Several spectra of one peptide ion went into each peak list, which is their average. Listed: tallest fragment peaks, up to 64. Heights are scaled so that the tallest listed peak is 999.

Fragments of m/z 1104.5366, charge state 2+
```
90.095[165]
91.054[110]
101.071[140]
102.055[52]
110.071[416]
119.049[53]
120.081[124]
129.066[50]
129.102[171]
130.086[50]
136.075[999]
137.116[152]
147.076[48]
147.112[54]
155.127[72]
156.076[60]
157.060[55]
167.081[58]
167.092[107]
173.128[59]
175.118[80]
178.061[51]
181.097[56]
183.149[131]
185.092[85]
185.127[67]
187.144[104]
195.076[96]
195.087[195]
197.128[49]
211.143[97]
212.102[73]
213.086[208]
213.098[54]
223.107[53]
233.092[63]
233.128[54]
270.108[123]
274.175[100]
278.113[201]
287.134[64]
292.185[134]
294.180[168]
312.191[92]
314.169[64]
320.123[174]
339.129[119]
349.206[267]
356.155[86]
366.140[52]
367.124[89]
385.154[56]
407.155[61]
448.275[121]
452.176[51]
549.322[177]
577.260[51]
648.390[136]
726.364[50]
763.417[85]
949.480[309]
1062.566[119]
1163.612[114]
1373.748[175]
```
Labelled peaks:
mz,ion
155.127,y1
292.185,y2
349.206,y3
448.275,y4
549.322,y5
648.390,y6
763.417,y7
949.480,y9
1062.566,y10
1163.612,y11
1373.748,y13
452.176,b4
137.116,y1-H2O
274.175,y2-H2O
157.060,b2-H2O
320.123,b3-H2O
147.076,a2
167.092,GH-CO internal
183.149,PL-CO internal
185.092,PD-CO internal
195.087,GH internal
211.143,PL internal
212.102,NP internal
213.086,PD internal
270.108,PDG internal
278.113,YN internal
294.180,PLT-H2O internal
312.191,PLT internal
102.055,immonium E
110.071,immonium H
136.075,immonium Y
Proposed peptides: {"SSYNPDGNPLTIGEDVTVGHK(+8)": "99%"}
Modified residues: a heavy SILAC label on K21 | Formula: C88[13C]6H146N24[15N]2O35 | Explained intensity: 68% | Protein match: Protein YrdA (yrdA, P0A9W9) | Residues: 72-92 | Protein's organism: Escherichia coli

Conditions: The sample derives from Escherichia coli. MS/MS fragmentation: HCD.